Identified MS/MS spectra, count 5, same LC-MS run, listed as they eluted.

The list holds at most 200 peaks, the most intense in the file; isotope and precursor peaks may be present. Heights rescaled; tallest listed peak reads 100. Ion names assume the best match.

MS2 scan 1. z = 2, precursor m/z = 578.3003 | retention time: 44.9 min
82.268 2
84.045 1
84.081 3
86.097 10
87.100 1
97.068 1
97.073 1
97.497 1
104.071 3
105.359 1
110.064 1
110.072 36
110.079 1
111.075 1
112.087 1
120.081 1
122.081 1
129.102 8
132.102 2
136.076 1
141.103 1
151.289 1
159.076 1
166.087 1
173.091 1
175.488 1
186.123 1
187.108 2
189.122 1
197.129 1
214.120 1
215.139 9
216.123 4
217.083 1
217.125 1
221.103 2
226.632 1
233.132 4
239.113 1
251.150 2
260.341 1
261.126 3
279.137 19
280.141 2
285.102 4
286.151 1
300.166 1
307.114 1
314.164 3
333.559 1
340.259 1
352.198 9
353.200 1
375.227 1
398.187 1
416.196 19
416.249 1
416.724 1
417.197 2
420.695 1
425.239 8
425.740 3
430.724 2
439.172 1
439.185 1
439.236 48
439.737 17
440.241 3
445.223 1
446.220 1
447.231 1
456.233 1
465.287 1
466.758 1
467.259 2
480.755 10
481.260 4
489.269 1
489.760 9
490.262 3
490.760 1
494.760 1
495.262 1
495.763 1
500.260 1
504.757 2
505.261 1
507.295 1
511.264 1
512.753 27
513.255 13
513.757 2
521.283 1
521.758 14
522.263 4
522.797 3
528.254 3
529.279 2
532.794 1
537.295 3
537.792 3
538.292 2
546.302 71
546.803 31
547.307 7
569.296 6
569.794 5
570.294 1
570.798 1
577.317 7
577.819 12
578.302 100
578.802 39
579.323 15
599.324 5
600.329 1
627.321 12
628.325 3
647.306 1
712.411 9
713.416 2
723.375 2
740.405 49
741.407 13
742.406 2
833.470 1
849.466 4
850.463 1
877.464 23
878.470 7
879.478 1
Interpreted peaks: 132.102 = y(1) | 279.137 = y(2) | 416.196 = y(3) | 529.279 = y(4) | 286.151 = b(2) | 528.254 = b(4) | 627.321 = b(5) | 314.164 = b(5)++ | 740.405 = b(6) | 877.464 = b(7) | 439.236 = b(7)++ | 512.753 = b(8)++ | 215.139 = y(2)-CH4SO | 261.126 = y(2)-H2O | 352.198 = y(3)-CH4SO | 398.187 = y(3)-H2O | 723.375 = b(6)-NH3 | 430.724 = b(7)-NH3++ | 500.260 = a(4) | 599.324 = a(5) | 712.411 = a(6) | 849.466 = a(7) | 546.302 = parent-CH4SO++ | 569.296 = parent-H2O++ | 578.302 = parent++ | 186.123 = internal NV-CO | 214.120 = internal NV | 251.150 = internal LH | 285.102 = internal HM(ox) | 84.045 = imm(E-H2O) | 86.097 = imm(L/I) | 110.072 = imm(H) | 112.087 = imm(R-NH3) | 87.100 = imm(L/I) isotope | 111.075 = imm(H) isotope | 280.141 = y(2) isotope | 353.200 = y(3)-CH4SO isotope | 417.197 = y(3) isotope | 439.737 = b(7)++ isotope | 440.241 = b(7)++ 2nd isotope | 513.255 = b(8)++ isotope | 513.757 = b(8)++ 2nd isotope | 546.803 = parent-CH4SO++ isotope | 547.307 = parent-CH4SO++ 2nd isotope | 569.794 = parent-H2O++ isotope | 570.294 = parent-H2O++ 2nd isotope | 578.802 = parent++ isotope | 600.329 = a(5) isotope | 628.325 = b(5) isotope | 713.416 = a(6) isotope | 741.407 = b(6) isotope | 742.406 = b(6) 2nd isotope | 850.463 = a(7) isotope | 878.470 = b(7) isotope | 879.478 = b(7) 2nd isotope
Best match: REQNVLHM(ox)L [firm, 99%]
Formula: C48H82N16O15S | Theoretical neutral mass: 1154.5866 Da | Error: -0.5 ppm | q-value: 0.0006

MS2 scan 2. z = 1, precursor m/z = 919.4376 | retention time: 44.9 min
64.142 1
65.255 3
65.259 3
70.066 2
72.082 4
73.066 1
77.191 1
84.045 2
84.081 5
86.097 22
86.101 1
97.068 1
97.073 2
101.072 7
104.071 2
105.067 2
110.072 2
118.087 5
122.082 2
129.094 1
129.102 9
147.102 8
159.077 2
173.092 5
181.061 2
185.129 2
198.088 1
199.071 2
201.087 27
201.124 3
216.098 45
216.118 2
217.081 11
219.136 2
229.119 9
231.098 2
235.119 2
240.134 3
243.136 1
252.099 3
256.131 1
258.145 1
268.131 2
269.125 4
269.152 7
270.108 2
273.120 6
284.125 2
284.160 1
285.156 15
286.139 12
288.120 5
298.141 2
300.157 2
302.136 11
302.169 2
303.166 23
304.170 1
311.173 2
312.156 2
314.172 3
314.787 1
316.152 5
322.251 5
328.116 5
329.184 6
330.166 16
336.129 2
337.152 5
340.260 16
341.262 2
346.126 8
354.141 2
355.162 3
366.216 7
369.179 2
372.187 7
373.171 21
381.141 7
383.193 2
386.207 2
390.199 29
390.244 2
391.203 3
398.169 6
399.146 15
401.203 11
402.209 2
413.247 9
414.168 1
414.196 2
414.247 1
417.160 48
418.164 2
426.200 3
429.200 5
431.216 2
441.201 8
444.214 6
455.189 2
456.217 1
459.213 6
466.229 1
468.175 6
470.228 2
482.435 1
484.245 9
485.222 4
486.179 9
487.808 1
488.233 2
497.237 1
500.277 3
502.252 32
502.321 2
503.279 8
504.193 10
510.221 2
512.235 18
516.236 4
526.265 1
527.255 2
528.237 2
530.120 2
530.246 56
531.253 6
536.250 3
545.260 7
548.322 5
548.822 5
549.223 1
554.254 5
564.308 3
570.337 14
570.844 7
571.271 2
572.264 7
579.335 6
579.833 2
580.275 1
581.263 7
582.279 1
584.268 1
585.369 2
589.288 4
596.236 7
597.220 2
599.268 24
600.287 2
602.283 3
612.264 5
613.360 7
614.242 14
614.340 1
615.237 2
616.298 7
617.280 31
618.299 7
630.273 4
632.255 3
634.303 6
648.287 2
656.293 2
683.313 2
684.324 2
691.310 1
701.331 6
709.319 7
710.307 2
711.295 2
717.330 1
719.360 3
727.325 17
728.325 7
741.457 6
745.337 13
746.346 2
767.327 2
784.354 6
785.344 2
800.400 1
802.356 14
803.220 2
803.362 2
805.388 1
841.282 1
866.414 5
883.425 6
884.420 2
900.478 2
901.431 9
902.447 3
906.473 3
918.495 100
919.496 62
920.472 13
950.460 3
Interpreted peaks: 118.087 = y(1) | 303.166 = y(3) | 390.199 = y(4) | 503.279 = y(5) | 618.299 = y(6) | 719.360 = y(7) | 201.087 = b(2) | 302.136 = b(3) | 417.160 = b(4) | 530.246 = b(5) | 617.280 = b(6) | 745.337 = b(7) | 802.356 = b(8) | 285.156 = y(3)-H2O | 372.187 = y(4)-H2O | 373.171 = y(4)-NH3 | 399.146 = b(4)-H2O | 512.235 = b(5)-H2O | 599.268 = b(6)-H2O | 727.325 = b(7)-H2O | 784.354 = b(8)-H2O | 785.344 = b(8)-NH3 | 173.092 = a(2) | 502.252 = a(5) | 901.431 = parent-H2O | 198.088 = internal SQ-H2O | 199.071 = internal TD-H2O | 201.124 = internal LS | 216.098 = internal SQ | 217.081 = internal TD | 229.119 = internal DL | 231.098 = internal ET | 273.120 = internal SQG | 298.141 = internal DLS-H2O | 311.173 = internal LSQ-H2O | 312.156 = internal TDL-H2O | 316.152 = internal DLS | 328.116 = internal ETD-H2O | 329.184 = internal LSQ | 330.166 = internal TDL | 346.126 = internal ETD | 72.082 = imm(V) | 84.045 = imm(E-H2O) | 86.097 = imm(L/I) | 101.072 = imm(Q) | 304.170 = y(3) isotope | 391.203 = y(4) isotope | 418.164 = b(4) isotope | 531.253 = b(5) isotope | 728.325 = b(7)-H2O isotope | 746.346 = b(7) isotope | 803.362 = b(8) isotope
Best match: AETDLSQGV [firm, 99%]
Formula: C37H62N10O17 | Theoretical neutral mass: 918.4294 Da | Error: +1.0 ppm | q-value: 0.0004

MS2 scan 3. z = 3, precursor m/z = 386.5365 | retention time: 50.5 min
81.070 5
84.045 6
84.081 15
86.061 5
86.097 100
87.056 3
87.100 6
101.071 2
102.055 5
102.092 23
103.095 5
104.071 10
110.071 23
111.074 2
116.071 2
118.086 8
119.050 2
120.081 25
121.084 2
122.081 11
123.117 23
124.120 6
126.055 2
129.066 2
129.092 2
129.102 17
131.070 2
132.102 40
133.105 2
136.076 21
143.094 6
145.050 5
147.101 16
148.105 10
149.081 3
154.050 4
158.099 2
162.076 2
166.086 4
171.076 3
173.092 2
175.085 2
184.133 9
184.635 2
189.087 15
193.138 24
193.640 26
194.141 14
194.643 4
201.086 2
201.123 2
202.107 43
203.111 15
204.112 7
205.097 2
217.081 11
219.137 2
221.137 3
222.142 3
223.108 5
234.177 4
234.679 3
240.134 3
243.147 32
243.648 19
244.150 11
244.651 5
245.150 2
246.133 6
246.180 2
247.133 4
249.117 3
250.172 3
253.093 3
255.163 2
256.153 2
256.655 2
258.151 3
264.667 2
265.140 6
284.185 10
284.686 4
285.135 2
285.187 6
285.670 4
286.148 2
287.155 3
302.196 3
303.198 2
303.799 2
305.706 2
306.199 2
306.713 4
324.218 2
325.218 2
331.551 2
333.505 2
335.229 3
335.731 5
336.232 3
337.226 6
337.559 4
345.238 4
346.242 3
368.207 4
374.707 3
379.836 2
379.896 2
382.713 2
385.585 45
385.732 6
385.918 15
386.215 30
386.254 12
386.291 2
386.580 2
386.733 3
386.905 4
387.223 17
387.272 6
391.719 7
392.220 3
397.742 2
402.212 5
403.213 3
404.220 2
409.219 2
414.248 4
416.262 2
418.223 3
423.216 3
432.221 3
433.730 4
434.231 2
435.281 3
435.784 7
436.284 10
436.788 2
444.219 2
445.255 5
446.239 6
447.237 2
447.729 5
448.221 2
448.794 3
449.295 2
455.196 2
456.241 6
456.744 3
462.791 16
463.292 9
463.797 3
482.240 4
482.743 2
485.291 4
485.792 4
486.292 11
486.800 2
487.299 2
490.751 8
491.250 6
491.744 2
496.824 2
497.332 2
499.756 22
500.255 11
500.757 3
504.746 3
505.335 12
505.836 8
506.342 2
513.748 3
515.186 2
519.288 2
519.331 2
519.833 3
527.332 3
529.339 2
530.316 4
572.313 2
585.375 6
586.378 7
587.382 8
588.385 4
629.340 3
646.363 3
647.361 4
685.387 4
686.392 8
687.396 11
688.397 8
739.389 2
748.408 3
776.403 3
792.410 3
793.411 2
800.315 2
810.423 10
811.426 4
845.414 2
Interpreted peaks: 132.102 = y(1) | 217.081 = b(2) | 444.219 = b(4) | 572.313 = b(5) | 629.340 = b(6) | 776.403 = b(7) | 432.221 = b(8)++ | 513.748 = b(9)++ | 423.216 = b(8)-H2O++ | 504.746 = b(9)-H2O++ | 189.087 = a(2) | 748.408 = a(7) | 84.045 = imm(E-H2O) | 84.081 = imm(K-NH3) | 86.097 = imm(L/I) | 102.055 = imm(E) | 120.081 = imm(F) | 136.076 = imm(Y) | 87.100 = imm(L/I) isotope | 121.084 = imm(F) isotope | 133.105 = y(1) isotope
Best match: SEARKGFSYL [good, 95%]
Formula: C52H80N14O16 | Theoretical neutral mass: 1156.5877 Da | Error: -0.0 ppm | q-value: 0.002

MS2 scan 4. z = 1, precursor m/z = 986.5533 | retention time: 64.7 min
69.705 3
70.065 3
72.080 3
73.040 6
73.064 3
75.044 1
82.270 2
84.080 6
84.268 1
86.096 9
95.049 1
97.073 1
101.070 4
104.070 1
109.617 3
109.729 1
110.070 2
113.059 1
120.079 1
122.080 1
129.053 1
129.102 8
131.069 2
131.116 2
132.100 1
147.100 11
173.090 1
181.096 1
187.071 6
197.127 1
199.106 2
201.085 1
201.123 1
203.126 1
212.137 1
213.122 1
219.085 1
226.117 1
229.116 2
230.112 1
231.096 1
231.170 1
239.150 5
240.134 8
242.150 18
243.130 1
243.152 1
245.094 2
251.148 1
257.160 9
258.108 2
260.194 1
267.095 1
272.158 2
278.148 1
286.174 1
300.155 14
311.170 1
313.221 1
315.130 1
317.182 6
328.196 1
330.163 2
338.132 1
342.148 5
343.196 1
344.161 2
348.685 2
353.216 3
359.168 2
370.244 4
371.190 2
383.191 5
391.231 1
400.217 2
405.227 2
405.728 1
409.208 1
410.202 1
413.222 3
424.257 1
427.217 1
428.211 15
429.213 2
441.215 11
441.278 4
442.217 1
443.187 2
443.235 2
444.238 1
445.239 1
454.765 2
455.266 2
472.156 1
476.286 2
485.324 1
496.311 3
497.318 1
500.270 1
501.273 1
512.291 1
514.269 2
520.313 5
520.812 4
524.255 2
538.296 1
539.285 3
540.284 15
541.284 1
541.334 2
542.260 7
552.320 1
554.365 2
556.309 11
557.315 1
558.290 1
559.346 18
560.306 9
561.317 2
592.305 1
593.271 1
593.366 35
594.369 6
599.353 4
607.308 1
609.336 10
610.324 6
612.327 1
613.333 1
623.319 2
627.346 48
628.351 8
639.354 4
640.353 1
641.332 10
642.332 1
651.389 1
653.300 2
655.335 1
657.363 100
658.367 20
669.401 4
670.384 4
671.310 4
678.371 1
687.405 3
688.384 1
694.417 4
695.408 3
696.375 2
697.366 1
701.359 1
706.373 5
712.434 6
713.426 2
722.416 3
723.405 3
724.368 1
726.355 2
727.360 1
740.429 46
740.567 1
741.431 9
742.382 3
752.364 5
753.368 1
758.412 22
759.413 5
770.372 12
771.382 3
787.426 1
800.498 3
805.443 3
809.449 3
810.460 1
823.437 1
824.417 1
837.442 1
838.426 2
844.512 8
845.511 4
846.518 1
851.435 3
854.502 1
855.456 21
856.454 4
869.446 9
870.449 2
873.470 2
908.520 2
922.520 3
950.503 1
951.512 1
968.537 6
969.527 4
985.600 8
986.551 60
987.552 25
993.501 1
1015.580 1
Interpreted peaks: 132.100 = y(1) | 559.346 = y(5) | 687.405 = y(6) | 187.071 = b(2) | 300.155 = b(3) | 428.211 = b(4) | 556.309 = b(5) | 627.346 = b(6) | 740.429 = b(7) | 855.456 = b(8) | 541.334 = y(5)-H2O | 670.384 = y(6)-NH3 | 410.202 = b(4)-H2O | 538.296 = b(5)-H2O | 539.285 = b(5)-NH3 | 609.336 = b(6)-H2O | 610.324 = b(6)-NH3 | 722.416 = b(7)-H2O | 723.405 = b(7)-NH3 | 837.442 = b(8)-H2O | 838.426 = b(8)-NH3 | 272.158 = a(3) | 400.217 = a(4) | 599.353 = a(6) | 712.434 = a(7) | 968.537 = parent-H2O | 969.527 = parent-NH3 | 986.551 = parent | 313.221 = internal KAI | 328.196 = internal QKA | 370.244 = internal LQK | 371.190 = internal ELQ | 84.080 = imm(K-NH3) | 86.096 = imm(L/I) | 101.070 = imm(Q) | 429.213 = b(4) isotope | 557.315 = b(5) isotope | 628.351 = b(6) isotope | 741.431 = b(7) isotope | 856.454 = b(8) isotope | 987.552 = parent isotope
Best match: GELQKAIDL [firm, 99%]
Formula: C43H75N11O15 | Theoretical neutral mass: 985.5444 Da | Error: +1.6 ppm | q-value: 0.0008
Probable second peptide in the scan: VETPPM(ox)VVV (1+, m/z 986.52): 229.116 = b(2) | 427.217 = b(4) | 657.363 = y(6) | 671.310 = b(6) | 758.412 = y(7) | 770.372 = b(7) | 869.446 = b(8)

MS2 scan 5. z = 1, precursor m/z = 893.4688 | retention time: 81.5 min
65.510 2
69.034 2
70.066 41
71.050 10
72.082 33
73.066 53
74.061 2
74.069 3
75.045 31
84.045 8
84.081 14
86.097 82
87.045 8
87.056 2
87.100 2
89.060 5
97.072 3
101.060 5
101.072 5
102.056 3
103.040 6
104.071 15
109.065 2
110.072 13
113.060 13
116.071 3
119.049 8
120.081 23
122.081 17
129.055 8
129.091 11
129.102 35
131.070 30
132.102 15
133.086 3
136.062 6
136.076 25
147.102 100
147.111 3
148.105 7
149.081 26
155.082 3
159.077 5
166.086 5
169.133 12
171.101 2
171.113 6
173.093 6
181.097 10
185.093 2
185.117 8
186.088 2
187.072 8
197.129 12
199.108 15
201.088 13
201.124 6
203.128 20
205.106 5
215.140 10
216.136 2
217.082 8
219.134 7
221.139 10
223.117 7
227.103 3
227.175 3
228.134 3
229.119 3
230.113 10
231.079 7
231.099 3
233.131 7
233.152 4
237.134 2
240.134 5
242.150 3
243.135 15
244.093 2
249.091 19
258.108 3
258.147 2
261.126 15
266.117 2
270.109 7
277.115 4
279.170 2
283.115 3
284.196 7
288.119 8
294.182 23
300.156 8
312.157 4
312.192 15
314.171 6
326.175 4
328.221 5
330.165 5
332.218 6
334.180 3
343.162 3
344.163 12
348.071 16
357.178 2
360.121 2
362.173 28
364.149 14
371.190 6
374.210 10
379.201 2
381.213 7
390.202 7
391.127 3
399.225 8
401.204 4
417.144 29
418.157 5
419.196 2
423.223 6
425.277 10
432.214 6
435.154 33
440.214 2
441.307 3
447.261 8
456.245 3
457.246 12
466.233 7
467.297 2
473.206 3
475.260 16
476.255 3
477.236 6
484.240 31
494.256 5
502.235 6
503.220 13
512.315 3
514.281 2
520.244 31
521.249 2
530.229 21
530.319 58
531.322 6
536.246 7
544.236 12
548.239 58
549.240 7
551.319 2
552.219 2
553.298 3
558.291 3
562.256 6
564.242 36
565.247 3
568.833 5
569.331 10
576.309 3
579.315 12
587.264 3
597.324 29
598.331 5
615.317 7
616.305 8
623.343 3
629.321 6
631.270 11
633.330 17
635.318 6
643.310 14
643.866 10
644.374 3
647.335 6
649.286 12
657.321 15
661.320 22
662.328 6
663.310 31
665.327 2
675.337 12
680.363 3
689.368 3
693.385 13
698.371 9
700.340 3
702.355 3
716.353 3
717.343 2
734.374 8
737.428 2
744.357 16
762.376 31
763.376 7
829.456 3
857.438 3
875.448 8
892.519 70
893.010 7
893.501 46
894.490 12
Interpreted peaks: 132.102 = y(1) | 219.134 = y(2) | 332.218 = y(3) | 530.319 = y(5) | 693.385 = y(6) | 201.088 = b(2) | 364.149 = b(3) | 562.256 = b(5) | 675.337 = b(6) | 762.376 = b(7) | 201.124 = y(2)-H2O | 512.315 = y(5)-H2O | 544.236 = b(5)-H2O | 657.321 = b(6)-H2O | 744.357 = b(7)-H2O | 173.093 = a(2) | 734.374 = a(7) | 875.448 = parent-H2O | 294.182 = internal PTI-H2O | 312.192 = internal PTI | 344.163 = internal YPT-H2O | 362.173 = internal YPT | 399.225 = internal PTIS | 475.260 = internal YPTI | 70.066 = imm(P) | 74.061 = imm(T) | 84.045 = imm(E-H2O) | 86.097 = imm(L/I) | 102.056 = imm(E) | 136.076 = imm(Y) | 87.100 = imm(L/I) isotope | 531.322 = y(5) isotope | 763.376 = b(7) isotope
Best match: AEYPTISI [good, 90%]
Formula: C41H64N8O14 | Theoretical neutral mass: 892.4542 Da | Error: +8.2 ppm | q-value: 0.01

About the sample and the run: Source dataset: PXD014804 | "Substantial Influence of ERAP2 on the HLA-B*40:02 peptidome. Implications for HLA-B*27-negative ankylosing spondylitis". The sample was taken from Homo sapiens. Sample conditions: strain: HMy2.C1R transfected with HLA-B*40:02; material: B lymphoblastoid cells; extract: HLA class I-bound peptides (W6/32 immunoaffinity, acid elution). No protease was added before measurement. Note that the data were acquired on Q Exactive with HCD fragmentation.